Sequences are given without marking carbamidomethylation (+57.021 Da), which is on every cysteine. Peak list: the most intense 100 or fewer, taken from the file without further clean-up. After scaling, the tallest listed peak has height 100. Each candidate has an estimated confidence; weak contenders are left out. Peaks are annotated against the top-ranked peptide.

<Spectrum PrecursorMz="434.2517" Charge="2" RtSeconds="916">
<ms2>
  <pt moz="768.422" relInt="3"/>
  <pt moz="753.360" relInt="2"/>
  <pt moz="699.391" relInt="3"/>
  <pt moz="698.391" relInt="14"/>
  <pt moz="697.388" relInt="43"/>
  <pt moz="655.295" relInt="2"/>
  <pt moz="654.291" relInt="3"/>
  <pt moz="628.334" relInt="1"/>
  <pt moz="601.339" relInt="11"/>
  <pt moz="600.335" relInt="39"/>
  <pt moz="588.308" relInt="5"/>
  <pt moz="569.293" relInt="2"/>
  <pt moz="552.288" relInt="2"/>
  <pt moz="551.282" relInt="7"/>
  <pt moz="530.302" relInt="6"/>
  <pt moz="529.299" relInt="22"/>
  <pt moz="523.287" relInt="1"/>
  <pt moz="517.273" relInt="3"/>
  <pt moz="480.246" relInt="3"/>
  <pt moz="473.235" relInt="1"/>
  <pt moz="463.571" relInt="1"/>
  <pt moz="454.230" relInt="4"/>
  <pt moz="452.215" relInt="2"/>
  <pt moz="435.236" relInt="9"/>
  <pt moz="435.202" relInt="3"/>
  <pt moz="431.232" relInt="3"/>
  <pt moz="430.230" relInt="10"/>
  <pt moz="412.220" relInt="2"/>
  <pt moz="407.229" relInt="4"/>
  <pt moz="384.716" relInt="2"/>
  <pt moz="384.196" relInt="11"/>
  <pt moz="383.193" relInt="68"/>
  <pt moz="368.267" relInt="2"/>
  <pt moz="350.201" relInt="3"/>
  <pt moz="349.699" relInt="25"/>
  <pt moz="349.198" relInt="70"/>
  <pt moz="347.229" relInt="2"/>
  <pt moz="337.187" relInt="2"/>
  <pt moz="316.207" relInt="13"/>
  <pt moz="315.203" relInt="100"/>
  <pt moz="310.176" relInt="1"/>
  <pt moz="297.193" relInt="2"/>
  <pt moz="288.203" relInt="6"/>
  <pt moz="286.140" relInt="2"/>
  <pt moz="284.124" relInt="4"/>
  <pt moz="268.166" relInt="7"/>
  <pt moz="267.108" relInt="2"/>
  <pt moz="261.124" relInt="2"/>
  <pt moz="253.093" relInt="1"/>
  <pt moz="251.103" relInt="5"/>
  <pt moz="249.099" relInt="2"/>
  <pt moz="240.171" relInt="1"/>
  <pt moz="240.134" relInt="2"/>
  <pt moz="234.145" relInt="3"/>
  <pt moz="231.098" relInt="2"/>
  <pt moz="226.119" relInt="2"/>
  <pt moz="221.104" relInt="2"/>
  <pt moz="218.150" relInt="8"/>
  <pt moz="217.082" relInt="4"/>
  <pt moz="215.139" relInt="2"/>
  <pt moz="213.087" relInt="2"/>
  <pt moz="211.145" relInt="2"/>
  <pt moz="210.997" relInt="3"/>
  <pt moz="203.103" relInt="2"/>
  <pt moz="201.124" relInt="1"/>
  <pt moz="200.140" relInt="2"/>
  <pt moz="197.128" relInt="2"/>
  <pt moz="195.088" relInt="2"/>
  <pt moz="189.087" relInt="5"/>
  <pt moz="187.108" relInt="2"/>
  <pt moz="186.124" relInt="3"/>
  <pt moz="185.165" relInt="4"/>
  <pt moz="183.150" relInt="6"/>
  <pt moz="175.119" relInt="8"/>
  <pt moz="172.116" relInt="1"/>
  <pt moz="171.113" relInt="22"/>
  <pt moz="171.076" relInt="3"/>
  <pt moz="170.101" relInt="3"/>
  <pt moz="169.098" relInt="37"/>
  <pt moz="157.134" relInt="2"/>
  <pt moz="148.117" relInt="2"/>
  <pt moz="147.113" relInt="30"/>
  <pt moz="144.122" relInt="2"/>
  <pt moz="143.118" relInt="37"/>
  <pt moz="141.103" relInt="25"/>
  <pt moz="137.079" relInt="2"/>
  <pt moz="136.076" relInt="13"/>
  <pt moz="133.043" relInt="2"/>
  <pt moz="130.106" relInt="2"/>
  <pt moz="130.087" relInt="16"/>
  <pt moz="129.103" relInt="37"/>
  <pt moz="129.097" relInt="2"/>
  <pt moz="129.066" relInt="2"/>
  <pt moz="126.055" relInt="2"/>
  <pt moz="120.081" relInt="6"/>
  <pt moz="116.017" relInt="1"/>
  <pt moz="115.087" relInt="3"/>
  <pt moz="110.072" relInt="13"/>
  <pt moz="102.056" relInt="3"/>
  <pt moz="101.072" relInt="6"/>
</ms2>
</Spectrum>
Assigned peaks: {"129.103": "y1-H2O", "130.087": "y1-NH3", "130.106": "y1-H2O isotope", "141.103": "AP-CO internal", "143.118": "a2", "144.122": "a2 isotope", "147.113": "y1", "148.117": "y1 isotope", "169.098": "AP internal", "170.101": "AP internal isotope", "171.113": "b2", "172.116": "b2 isotope", "200.140": "y2-H2O", "201.124": "y2-NH3", "213.087": "DP internal", "218.150": "y2", "240.134": "APA internal", "240.171": "a3", "268.166": "b3", "284.124": "DPA internal", "286.140": "AVD internal", "297.193": "y3-H2O", "315.203": "y3", "316.207": "y3 isotope", "349.198": "y7++", "349.699": "y7++ isotope", "350.201": "y7++ 2nd isotope", "383.193": "PAVD internal", "384.196": "PAVD internal isotope", "384.716": "y8++", "412.220": "y4-H2O", "430.230": "y4", "431.232": "y4 isotope", "480.246": "PAVDP internal", "529.299": "y5", "530.302": "y5 isotope", "551.282": "PAVDPA internal", "552.288": "PAVDPA internal isotope", "600.335": "y6", "601.339": "y6 isotope", "697.388": "y7", "698.391": "y7 isotope", "699.391": "y7 2nd isotope", "768.422": "y8"}
Candidate: VAPAVDPAK, 0.99
Mods: none; Elemental formula: C39H66N10O12; Bond coverage: 8 of 8; Measured neutral mass: 866.489 Da

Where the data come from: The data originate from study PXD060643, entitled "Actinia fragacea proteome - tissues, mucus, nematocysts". The sample material stems from Actinia fragacea. Sample details: extract: SDT buffer protein extract, trypsin digest. The sample was digested using trypsin. Precursors were fragmented using HCD; instrument: Q Exactive HF.